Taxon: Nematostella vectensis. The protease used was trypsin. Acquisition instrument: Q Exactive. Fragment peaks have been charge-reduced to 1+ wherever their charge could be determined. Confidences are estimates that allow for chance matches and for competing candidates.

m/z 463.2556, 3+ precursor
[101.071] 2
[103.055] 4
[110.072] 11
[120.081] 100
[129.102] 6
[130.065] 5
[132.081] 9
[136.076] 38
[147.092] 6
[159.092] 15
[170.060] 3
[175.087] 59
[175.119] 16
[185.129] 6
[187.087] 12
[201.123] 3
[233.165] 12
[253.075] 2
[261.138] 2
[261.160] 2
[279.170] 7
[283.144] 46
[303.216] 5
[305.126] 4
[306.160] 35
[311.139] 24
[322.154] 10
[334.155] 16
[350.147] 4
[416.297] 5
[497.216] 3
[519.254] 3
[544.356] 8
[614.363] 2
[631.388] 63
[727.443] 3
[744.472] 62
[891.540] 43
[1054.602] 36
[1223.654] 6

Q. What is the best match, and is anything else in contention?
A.
* FWYFISQLKR [98%]

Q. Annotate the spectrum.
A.
* 101.071 = imm(Q)
* 120.081 = imm(F)
* 136.076 = imm(Y)
* 159.092 = imm(W)
* 175.119 = y1+
* 201.123 = int IS
* 233.165 = int FI-CO
* 261.160 = int FI
* 283.144 = int YF-CO
* 303.216 = y2+
* 306.160 = a2+
* 311.139 = int YF
* 322.154 = int WY-CO
* 334.155 = b2+
* 350.147 = int WY
* 416.297 = y3+
* 497.216 = b3+
* 544.356 = y4+
* 614.363 = y5-NH3+
* 631.388 = y5+
* 727.443 = y6-NH3+
* 744.472 = y6+
* 891.540 = y7+
* 1054.602 = y8+
* 1223.654 = y9-NH3+

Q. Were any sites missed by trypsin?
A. 1 (after K9).

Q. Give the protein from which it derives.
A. 60S ribosomal protein L18a (NEMVEDRAFT_v1g163400, A7RW50), residues 44 to 53.

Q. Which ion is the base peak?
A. The peak at m/z 120.081 is the ion imm(F), which here means the immonium ion of phenylalanine.

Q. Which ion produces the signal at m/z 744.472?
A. Ion: y6+. m/z: 744.472. Corresponds to the last 6 residues (ISQLKR), charge 1+.